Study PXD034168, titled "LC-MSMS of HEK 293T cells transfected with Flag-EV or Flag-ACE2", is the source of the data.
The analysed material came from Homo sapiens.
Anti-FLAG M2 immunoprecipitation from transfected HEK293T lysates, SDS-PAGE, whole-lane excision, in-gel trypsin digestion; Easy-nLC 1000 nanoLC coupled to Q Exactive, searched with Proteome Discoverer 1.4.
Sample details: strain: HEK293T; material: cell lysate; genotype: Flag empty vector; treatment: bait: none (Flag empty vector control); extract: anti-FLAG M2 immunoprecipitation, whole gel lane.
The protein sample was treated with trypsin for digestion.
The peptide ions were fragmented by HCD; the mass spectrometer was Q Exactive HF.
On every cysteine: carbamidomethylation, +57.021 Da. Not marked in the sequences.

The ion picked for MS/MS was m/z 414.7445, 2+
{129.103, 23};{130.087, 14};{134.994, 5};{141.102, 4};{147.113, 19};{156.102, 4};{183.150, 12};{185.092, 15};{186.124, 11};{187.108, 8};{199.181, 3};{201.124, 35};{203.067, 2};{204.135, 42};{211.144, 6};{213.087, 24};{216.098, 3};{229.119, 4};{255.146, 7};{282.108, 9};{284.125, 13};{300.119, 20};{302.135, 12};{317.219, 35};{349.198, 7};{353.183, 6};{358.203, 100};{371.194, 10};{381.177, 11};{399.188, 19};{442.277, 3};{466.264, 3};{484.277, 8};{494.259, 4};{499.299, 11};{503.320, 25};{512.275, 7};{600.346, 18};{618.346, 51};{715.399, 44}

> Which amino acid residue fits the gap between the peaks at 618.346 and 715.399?
For a gap of 97.053, the match is proline (P), with residue mass 97.053.

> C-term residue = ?
Lysine [K].

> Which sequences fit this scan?
1. LPN[Deamidated]SVLGK - 99%

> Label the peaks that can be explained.
mz,ion
129.103,y1-H2O
130.087,y1-NH3
147.113,y1
183.150,a2
185.092,int PN[Deamidated]-CO
186.124,y2-H2O
187.108,y2-NH3
203.067,int N[Deamidated]S
204.135,y2
211.144,b2
213.087,int PN[Deamidated]
282.108,int PN[Deamidated]S-H2O
284.125,int N[Deamidated]SV-H2O
300.119,int PN[Deamidated]S
302.135,int N[Deamidated]SV
317.219,y3
349.198,y7-H2O++
358.203,y7++
399.188,int PN[Deamidated]SV
484.277,a5
494.259,b5-H2O
503.320,y5
512.275,b5
618.346,y6
715.399,y7